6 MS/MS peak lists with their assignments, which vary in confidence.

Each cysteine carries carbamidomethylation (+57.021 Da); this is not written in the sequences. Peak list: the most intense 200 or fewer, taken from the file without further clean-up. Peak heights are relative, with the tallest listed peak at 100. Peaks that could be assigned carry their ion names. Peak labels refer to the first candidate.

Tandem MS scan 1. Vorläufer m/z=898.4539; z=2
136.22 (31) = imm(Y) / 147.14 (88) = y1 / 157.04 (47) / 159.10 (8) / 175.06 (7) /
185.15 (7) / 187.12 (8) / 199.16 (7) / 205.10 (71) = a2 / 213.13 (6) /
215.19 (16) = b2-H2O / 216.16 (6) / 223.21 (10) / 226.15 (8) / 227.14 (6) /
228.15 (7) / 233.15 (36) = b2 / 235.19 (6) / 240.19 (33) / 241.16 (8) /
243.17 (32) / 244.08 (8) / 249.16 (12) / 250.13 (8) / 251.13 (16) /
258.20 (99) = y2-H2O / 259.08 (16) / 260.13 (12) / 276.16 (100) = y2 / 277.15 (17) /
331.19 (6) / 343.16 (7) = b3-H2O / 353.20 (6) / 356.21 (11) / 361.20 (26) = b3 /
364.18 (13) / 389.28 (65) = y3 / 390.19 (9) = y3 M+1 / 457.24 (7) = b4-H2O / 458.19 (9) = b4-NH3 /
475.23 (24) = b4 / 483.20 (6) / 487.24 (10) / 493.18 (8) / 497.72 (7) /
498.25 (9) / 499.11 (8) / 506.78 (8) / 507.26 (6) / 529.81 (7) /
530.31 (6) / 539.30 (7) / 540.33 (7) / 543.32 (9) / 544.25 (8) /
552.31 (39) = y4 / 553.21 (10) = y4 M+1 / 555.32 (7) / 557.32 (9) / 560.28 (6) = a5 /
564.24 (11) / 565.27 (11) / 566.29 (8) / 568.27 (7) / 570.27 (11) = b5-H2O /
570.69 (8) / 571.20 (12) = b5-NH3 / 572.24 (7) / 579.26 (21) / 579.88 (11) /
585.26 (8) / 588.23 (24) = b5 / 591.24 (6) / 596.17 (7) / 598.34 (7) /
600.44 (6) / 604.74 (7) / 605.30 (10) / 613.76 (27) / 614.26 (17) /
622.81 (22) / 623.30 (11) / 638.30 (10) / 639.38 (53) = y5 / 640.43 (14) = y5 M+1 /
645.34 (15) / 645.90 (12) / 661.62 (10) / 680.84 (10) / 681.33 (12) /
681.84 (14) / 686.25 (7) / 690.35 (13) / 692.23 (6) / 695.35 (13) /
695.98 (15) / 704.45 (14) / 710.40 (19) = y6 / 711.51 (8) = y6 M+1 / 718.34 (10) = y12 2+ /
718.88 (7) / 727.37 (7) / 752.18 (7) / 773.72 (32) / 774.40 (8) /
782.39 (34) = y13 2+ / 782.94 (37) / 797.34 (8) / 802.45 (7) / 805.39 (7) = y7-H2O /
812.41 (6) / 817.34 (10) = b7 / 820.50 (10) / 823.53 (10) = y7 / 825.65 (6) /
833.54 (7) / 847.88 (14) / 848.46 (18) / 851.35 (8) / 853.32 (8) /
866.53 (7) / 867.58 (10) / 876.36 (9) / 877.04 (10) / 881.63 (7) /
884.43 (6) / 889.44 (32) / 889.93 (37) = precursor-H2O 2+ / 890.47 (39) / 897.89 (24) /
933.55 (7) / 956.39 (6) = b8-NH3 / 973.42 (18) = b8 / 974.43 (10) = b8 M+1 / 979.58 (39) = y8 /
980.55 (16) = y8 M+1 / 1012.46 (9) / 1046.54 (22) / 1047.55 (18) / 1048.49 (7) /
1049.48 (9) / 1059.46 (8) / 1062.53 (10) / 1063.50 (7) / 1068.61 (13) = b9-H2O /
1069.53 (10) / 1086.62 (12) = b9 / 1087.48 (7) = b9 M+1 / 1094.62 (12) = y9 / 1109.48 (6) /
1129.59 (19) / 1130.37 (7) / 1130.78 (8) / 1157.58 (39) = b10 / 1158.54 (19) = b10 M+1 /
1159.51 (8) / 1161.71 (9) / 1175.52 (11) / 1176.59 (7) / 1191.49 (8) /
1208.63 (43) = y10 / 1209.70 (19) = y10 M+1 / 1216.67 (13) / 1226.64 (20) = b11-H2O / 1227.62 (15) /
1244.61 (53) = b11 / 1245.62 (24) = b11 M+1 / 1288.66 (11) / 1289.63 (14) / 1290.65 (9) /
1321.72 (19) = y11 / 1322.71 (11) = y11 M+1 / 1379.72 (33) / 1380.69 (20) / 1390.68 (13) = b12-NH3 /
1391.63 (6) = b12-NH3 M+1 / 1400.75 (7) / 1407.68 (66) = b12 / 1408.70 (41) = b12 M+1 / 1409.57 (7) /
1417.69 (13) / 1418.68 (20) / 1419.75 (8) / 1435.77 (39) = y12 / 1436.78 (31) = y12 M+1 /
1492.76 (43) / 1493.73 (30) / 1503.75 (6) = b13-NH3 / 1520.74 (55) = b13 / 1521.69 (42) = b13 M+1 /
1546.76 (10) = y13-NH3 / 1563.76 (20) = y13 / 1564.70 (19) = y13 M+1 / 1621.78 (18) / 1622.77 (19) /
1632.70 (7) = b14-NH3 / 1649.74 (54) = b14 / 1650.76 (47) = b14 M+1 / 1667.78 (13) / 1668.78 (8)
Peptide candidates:
- TMQNLNDRLASYLEK [99%]
Calculated mass: 1794.8934 Da
Precursor error: -0.1 ppm
Stretches of unproven order: T1-M2

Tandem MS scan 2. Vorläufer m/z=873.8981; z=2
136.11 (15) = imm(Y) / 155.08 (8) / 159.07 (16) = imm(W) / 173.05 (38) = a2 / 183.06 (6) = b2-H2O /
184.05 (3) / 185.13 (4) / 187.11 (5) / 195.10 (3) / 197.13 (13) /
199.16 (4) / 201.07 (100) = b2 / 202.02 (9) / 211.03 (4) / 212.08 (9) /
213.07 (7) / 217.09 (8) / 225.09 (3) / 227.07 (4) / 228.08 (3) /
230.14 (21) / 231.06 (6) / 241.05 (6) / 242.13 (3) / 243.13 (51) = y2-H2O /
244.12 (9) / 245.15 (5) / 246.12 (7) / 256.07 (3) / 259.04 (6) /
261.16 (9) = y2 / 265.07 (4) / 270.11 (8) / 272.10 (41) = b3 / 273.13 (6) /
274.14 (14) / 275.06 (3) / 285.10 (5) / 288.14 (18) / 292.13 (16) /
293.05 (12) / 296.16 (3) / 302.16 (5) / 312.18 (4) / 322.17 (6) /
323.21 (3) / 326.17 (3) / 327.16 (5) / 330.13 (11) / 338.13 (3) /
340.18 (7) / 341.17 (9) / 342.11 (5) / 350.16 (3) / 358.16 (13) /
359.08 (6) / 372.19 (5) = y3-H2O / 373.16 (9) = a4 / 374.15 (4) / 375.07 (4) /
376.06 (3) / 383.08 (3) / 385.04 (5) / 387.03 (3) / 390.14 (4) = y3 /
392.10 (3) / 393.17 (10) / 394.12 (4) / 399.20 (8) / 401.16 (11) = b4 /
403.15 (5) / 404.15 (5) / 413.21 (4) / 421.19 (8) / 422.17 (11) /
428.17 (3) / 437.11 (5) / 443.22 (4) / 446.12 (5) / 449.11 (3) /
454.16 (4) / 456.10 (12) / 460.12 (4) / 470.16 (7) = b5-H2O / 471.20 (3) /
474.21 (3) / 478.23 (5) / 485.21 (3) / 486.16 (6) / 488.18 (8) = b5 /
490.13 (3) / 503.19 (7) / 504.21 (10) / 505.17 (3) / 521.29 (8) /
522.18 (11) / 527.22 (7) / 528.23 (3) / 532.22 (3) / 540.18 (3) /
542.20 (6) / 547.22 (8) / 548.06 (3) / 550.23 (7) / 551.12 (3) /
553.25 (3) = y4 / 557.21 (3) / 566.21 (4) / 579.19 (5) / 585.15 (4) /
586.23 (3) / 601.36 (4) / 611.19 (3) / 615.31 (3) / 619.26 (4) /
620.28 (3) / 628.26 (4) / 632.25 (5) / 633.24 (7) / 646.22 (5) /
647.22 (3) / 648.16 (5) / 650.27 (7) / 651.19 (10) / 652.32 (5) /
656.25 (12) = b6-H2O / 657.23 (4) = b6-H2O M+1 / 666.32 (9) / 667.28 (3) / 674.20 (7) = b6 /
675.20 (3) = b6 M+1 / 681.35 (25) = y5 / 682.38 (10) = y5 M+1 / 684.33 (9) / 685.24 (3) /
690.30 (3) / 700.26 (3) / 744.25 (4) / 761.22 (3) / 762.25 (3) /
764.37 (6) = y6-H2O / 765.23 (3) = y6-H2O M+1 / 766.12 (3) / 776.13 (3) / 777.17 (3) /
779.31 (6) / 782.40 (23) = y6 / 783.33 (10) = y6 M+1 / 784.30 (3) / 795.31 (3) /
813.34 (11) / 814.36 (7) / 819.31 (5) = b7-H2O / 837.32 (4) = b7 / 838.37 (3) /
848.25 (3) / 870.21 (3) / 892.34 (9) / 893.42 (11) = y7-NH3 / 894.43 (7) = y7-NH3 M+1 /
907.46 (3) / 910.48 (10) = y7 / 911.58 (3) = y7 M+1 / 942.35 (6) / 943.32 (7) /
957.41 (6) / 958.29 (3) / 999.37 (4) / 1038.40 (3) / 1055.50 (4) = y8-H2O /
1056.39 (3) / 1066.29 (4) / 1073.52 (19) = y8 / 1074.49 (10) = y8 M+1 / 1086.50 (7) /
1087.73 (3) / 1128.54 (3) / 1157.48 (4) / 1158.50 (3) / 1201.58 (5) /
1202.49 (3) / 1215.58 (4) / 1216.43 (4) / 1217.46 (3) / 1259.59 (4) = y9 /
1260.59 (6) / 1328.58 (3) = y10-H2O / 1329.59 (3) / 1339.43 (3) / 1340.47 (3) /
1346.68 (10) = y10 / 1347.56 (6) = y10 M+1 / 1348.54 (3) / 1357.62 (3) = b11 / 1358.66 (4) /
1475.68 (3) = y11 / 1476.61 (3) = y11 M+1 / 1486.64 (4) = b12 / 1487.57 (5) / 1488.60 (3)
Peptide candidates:
- AEAESWYQTKYEEL [99%]
Calculated mass: 1745.7784 Da
Precursor error: +1.8 ppm
Stretches of unproven order: A1-E2, E13-L14

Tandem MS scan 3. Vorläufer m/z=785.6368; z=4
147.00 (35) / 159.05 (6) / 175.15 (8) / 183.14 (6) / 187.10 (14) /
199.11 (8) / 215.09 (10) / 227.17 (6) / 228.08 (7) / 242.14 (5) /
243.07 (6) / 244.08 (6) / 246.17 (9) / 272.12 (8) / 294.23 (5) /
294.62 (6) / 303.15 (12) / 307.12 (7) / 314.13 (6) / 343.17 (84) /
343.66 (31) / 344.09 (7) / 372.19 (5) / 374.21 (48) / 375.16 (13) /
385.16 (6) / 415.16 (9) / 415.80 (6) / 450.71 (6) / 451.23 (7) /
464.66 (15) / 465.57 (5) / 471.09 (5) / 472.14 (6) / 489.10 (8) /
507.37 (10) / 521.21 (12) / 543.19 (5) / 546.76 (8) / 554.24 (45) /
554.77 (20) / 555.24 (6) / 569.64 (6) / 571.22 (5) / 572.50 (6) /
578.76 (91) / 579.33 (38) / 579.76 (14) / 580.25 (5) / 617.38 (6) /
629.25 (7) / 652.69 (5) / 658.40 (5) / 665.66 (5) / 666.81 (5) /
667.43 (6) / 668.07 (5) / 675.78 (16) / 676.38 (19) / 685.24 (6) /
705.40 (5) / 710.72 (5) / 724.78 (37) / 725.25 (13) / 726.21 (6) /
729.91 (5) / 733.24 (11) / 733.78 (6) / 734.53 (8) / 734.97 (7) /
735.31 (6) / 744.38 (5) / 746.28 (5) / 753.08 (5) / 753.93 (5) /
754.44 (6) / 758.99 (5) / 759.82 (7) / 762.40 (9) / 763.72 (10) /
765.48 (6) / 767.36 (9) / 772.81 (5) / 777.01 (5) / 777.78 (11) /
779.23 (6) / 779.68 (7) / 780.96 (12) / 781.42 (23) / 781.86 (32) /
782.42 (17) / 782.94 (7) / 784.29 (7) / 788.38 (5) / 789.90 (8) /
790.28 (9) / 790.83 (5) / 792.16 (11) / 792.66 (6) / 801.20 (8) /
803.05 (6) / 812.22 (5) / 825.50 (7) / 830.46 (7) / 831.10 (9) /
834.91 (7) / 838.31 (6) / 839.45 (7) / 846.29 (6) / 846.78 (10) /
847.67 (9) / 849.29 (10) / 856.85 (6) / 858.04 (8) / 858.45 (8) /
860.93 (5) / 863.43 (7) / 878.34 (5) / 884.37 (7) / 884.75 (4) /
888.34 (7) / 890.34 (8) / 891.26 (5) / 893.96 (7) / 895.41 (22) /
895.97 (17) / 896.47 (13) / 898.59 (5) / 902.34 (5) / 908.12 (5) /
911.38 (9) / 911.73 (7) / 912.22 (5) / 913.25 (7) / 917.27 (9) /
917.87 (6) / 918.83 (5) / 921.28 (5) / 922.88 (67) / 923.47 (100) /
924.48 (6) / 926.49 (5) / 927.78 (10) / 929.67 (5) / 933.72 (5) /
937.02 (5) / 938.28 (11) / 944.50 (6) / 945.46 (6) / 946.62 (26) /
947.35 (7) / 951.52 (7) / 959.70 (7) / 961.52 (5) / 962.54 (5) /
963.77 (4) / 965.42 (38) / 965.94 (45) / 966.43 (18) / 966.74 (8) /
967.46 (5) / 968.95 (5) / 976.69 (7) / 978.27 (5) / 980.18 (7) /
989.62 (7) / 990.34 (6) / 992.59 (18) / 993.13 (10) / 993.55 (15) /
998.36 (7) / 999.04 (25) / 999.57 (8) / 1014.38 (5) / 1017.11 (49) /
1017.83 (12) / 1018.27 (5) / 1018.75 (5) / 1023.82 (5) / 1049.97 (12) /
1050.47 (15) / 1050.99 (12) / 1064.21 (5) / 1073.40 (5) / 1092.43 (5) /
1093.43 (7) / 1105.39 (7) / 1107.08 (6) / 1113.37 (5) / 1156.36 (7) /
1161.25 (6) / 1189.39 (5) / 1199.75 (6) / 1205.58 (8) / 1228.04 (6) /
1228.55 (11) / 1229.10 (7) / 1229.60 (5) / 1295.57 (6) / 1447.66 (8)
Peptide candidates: no peptide assigned

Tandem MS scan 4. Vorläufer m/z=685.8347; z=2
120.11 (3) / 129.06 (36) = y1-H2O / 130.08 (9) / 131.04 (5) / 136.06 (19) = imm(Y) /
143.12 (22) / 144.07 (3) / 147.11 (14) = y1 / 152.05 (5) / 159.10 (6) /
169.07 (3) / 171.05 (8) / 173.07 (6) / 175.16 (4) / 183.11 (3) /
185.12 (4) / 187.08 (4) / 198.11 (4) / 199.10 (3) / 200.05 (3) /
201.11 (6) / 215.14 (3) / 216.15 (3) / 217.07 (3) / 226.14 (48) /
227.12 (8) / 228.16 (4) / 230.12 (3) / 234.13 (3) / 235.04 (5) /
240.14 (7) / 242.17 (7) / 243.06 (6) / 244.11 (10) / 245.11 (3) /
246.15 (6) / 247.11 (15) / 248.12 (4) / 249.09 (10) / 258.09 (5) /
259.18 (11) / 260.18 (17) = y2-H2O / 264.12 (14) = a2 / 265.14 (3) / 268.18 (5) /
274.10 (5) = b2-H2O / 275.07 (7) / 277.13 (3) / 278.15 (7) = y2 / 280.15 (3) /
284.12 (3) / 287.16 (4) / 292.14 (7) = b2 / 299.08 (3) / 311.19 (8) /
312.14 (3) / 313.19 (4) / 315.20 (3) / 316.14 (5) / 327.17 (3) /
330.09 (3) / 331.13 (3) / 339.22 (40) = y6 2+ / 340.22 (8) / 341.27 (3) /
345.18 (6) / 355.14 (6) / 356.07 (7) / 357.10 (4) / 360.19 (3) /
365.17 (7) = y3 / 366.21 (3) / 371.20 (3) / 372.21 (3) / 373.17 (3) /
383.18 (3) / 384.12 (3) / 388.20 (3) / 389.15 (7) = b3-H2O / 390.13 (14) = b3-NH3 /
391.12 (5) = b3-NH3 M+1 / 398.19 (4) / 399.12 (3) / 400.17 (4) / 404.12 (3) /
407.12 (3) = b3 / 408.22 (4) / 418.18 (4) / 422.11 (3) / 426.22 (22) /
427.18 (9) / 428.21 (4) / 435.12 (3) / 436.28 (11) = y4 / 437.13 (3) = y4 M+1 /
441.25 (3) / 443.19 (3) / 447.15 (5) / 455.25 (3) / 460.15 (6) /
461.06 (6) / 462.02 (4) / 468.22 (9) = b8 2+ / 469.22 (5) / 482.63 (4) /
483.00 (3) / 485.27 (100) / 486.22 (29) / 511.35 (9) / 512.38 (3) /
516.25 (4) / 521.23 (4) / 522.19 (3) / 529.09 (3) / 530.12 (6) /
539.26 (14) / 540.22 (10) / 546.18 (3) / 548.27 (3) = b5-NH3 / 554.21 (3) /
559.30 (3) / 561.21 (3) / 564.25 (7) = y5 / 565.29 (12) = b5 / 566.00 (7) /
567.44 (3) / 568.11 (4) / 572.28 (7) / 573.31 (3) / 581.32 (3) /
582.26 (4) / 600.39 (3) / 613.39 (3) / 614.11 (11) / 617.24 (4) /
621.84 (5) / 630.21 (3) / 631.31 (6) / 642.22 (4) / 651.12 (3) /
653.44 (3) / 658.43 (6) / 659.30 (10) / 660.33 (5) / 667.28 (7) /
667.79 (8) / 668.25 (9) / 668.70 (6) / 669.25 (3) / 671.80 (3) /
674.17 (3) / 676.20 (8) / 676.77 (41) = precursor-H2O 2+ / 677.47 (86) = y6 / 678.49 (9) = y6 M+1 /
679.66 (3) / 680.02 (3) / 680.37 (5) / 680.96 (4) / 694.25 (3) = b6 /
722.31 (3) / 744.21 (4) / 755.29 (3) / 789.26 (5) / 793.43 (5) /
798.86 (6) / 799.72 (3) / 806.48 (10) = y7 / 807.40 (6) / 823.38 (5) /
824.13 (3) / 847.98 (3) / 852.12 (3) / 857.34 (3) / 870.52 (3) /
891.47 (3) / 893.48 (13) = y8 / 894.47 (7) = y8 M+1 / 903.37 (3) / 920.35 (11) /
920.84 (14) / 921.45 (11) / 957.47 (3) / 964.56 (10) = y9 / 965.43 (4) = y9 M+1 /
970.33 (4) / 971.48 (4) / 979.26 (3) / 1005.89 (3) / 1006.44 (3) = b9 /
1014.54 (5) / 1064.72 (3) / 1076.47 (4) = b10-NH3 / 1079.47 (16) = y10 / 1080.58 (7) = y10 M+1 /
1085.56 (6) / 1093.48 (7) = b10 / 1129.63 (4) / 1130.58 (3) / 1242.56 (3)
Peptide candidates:
- QYDASELKASMK [99%]
Calculated mass: 1369.6548 Da
Precursor error: +0.1 ppm
Stretches of unproven order: Q1-Y2

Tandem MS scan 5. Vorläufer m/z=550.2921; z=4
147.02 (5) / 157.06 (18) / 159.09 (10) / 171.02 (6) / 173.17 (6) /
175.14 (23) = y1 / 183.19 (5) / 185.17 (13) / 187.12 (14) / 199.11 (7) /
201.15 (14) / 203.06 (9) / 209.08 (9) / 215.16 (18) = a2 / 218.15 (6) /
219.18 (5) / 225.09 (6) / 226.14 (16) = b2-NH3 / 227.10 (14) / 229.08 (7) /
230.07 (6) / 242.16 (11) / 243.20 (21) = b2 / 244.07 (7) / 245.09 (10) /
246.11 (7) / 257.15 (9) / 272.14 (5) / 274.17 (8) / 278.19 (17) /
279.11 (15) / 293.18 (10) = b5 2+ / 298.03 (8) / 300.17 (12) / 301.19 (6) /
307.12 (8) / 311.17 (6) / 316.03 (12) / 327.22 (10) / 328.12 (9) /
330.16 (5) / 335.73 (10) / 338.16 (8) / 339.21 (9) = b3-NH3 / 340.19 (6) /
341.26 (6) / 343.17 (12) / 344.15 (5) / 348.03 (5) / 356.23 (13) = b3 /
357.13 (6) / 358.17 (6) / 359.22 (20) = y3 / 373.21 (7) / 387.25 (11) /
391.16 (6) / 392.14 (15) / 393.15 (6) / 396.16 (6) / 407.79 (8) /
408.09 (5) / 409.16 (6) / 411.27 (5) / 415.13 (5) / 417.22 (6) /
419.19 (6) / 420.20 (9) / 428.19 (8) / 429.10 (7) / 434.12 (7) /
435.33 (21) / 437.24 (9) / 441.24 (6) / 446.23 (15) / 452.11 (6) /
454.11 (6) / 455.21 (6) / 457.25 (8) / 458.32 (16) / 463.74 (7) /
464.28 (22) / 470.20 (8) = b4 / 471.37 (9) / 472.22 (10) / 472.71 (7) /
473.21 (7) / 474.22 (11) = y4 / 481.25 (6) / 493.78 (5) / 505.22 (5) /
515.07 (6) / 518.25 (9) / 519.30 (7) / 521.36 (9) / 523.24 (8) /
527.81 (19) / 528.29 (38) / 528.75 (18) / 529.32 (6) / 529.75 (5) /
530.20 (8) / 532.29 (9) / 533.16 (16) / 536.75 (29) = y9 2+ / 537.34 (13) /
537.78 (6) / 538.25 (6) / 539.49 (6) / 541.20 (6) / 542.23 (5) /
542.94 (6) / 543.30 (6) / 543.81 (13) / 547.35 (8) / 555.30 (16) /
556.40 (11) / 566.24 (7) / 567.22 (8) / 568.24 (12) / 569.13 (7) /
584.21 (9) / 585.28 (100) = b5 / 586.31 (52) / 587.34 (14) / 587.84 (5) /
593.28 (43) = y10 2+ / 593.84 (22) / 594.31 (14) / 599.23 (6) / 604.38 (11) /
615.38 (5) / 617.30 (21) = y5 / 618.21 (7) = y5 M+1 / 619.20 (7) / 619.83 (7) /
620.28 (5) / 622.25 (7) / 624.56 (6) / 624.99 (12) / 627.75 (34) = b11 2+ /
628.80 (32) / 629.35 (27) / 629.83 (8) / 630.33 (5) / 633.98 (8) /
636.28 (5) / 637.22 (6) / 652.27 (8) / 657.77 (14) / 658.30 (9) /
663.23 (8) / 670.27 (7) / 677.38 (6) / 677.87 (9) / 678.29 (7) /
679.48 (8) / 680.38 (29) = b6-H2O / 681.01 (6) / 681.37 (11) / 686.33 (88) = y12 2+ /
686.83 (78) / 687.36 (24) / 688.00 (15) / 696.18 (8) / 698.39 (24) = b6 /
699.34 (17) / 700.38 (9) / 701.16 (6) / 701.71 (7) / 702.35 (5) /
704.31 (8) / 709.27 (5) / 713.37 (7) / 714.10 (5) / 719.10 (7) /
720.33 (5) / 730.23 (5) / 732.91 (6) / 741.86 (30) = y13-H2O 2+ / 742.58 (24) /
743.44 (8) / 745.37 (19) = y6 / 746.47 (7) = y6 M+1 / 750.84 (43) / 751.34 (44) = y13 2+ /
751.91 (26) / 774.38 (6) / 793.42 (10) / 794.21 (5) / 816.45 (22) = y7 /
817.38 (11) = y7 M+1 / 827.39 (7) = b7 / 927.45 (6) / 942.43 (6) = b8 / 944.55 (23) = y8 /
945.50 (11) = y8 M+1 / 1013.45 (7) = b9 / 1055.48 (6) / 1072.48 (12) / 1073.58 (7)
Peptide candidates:
- NKLNDLEDALQQAKE[Methyl]DLAR [75%]
- NKLNDLEDALQQAKED[Methyl]LAR [5%]
- NKLNDLEDALQQAK[Methyl]EDLAR [5%]
These differ only in where the modification sits.

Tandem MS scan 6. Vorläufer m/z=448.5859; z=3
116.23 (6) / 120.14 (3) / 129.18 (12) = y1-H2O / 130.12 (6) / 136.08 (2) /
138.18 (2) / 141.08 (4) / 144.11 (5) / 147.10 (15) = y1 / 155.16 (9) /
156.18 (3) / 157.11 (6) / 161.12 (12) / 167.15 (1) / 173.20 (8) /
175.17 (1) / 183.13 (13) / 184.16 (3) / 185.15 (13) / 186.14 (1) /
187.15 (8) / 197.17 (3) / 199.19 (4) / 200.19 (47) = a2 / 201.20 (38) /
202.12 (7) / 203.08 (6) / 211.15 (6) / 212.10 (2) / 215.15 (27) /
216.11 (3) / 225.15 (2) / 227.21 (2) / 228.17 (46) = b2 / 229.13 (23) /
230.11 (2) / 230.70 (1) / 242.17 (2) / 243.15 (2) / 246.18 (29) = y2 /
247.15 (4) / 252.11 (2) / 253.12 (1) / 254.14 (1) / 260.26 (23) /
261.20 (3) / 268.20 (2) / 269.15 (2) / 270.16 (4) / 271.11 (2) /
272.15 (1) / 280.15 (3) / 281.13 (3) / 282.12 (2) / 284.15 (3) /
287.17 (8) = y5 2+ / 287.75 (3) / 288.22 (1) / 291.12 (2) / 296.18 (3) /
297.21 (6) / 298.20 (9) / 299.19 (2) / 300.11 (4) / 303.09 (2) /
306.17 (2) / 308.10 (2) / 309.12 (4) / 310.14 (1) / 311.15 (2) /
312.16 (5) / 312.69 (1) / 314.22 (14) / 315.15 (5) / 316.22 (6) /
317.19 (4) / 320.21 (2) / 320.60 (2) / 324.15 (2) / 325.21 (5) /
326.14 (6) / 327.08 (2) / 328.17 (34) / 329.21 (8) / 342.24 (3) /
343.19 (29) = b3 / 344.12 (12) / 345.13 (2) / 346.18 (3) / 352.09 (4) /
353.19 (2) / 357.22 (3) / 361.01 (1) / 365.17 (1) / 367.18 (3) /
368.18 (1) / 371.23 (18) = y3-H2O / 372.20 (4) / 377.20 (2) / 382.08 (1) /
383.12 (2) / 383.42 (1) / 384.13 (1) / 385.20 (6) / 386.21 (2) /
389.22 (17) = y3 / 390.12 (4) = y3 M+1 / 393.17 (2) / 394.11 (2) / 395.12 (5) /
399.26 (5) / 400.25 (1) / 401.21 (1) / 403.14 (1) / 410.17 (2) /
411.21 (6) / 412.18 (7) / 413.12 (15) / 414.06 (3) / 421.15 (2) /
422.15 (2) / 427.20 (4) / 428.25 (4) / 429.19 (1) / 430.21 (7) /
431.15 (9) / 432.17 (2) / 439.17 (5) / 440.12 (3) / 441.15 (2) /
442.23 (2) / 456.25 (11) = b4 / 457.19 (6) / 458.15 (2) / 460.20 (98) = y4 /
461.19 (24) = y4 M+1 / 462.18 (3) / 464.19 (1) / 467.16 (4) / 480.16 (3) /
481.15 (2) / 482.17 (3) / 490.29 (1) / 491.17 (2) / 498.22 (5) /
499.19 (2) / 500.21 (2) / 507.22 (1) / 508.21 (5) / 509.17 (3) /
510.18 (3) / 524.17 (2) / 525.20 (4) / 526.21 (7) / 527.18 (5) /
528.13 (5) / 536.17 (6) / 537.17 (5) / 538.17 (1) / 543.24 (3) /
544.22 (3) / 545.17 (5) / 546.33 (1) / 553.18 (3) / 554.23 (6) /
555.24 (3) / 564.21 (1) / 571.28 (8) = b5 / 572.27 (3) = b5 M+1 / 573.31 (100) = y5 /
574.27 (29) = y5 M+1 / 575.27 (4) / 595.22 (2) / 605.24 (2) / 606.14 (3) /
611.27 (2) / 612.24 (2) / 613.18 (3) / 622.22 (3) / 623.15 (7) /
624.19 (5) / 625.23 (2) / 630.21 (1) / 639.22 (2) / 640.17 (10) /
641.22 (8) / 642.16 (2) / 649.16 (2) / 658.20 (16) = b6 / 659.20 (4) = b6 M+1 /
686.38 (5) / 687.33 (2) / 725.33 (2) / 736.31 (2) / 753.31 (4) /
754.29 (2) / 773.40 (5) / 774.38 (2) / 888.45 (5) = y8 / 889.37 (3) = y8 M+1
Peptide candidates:
- NLDLDSIIAE[Methyl]VK [90%]
Calculated mass: 1342.7344 Da
Precursor error: +1.1 ppm
Stretches of unproven order: N1-L2

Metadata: The sample under study is from Homo sapiens. Peptides were produced with trypsin as the protease. Fragment m/z values are accurate only to about 0.5.